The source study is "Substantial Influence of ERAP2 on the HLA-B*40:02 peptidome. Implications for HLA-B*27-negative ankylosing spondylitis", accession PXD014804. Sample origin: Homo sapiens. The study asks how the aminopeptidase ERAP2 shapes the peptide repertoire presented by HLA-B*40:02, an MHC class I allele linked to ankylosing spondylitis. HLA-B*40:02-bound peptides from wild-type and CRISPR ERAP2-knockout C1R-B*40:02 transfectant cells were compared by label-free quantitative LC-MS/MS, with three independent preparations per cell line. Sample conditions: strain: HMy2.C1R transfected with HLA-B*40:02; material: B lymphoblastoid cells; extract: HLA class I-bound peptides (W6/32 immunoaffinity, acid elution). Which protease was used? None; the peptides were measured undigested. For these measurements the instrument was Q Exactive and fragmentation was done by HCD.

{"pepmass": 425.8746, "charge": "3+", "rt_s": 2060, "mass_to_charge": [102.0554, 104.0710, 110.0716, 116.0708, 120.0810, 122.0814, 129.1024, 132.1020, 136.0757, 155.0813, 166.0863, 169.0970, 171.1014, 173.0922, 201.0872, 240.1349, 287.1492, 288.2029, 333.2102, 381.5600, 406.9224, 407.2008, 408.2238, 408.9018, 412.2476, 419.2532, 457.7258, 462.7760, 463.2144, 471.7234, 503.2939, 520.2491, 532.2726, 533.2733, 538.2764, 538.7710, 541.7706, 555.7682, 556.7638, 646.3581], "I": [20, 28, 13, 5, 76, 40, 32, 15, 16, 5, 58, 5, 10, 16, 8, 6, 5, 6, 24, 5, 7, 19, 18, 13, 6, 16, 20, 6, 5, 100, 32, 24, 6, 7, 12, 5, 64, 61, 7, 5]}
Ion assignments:
- 166.0863: y1
- 463.2144: y4
- 407.2008: b7(2+)
- 471.7234: b8(2+)
- 520.2491: b9(2+)
- 555.7682: b10(2+)
- 169.0970: int PA
- 102.0554: imm E
- 120.0810: imm F
Peptide call: RERGEGQEPAF
Probability: 90%
Error: +1.3 ppm | Protein: E3 ubiquitin-protein ligase BRE1A (RNF20, Q5VTR2) | Residues: 146-156 | Order not shown by the fragments: R1-Q7